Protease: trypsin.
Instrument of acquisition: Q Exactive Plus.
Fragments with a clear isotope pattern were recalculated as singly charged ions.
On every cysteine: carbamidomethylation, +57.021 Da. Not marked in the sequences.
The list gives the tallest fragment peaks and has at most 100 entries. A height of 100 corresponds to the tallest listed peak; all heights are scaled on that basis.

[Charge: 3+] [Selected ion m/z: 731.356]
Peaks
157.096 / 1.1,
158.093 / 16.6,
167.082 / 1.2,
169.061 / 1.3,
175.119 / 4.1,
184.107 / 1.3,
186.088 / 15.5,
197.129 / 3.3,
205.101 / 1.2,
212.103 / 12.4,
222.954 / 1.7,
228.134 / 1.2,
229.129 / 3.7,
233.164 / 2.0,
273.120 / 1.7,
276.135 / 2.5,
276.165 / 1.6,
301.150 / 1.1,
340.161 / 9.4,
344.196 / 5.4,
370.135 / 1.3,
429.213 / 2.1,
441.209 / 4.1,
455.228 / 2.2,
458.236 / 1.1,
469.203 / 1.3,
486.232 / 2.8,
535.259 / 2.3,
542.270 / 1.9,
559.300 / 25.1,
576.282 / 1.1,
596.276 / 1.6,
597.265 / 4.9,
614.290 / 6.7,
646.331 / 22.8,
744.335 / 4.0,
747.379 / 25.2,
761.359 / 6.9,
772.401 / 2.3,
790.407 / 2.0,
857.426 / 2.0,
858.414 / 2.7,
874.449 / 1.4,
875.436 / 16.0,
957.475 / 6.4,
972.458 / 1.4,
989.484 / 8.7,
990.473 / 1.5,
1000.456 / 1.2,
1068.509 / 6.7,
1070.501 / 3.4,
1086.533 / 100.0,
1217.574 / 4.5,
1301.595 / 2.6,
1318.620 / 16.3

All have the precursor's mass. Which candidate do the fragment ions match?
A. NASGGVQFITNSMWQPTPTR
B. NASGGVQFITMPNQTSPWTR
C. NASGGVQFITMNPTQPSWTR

B, NASGGVQFITMPNQTSPWTR.

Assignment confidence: 99%
Annotated peaks: y9 = 1086.533, y6 = 747.379, y4 = 559.300, y5 = 646.331, a2 = 158.093, y11 = 1318.620, y7 = 875.436, b2 = 186.088, PN internal = 212.103, PNQ internal = 340.161, y8 = 989.484, b8 = 761.359, b7 = 614.290, b10-H2O = 957.475, b7-NH3 = 597.265, y10 = 1217.574, y1 = 175.119, PNQT internal = 441.209, b8-NH3 = 744.335, b6 = 486.232, y7-NH3 = 858.414, y11-NH3 = 1301.595, QF internal = 276.135, y9-NH3 2+ = 535.259, y7-H2O 2+ = 429.213, y4-NH3 = 542.270, b3 = 273.120, y2 = 276.165, b7-H2O = 596.276, b9 = 874.449, y8-NH3 = 972.458, b6-NH3 = 469.203, PN-CO internal = 184.107, b2-NH3 = 169.061, b5-NH3 = 370.135, VQ internal = 228.134, a6 = 458.236, GV internal = 157.096, SGGV internal = 301.150